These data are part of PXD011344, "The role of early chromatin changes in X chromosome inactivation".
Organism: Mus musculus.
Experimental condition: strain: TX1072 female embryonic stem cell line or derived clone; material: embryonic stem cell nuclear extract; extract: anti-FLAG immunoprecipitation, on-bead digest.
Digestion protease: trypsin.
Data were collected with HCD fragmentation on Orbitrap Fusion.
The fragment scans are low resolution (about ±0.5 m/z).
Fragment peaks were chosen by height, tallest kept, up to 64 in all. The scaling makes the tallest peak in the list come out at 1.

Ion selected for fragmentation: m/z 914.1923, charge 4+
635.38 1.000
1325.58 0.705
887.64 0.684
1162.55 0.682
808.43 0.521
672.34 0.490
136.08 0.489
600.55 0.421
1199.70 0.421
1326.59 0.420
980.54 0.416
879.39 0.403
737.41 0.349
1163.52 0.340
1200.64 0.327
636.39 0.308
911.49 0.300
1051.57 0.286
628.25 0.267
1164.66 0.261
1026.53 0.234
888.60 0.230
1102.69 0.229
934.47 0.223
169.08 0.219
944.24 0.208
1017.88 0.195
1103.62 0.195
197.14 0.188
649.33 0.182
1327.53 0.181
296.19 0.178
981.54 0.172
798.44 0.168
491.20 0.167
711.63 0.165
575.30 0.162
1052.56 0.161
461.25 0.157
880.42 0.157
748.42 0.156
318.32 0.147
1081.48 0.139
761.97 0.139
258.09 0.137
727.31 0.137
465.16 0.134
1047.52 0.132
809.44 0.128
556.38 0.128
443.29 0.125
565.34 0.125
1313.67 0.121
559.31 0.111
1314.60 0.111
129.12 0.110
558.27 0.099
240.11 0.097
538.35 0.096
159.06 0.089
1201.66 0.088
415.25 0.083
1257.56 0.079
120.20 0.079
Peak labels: 538.35 -> y4 | 635.38 -> y5 +P | 318.32 -> y5++ | 748.42 -> y6 +I | 934.47 -> y7 +W | 1102.69 -> y9 +PA | 1199.70 -> y10 +P | 600.55 -> y10++ | 1313.67 -> y11 +N | 887.64 -> y15++ | 944.24 -> y16++ +L | 1017.88 -> y17++ +F | 559.31 -> b4 | 672.34 -> b5 +I | 1047.52 -> b8 +PYD | 1162.55 -> b9 +D | 1325.58 -> b10 +Y | 980.54 -> b16-H2O++ | 120.20 -> imm F | 136.08 -> imm Y | 159.06 -> imm W | 636.39 -> y5 M+1 | 1103.62 -> y9 M+1 | 1163.52 -> b9 M+1 | 1200.64 -> y10 M+1 | 1314.60 -> y11 M+1 | 1326.59 -> b10 M+1
Proposed peptides:
- [Acetyl]-MDNRIPYDDYPVVFLPAYENPPAWIPPHER (confidence 0.99)
Modifications: acetylation on the N-terminus
Chemical formula: C171H241N41O47S
Cleavages seen: 15 of 29
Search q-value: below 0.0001
Source protein: PDZ domain-containing protein 11 (Pdzd11, Q9CZG9)
Taxon: Mus musculus
Precursor neutral mass: 3652.740 Da
Residues the ladder does not order: M1-R4, P6-D8, P11-V13, P16-E19, P22-A23, P27-R30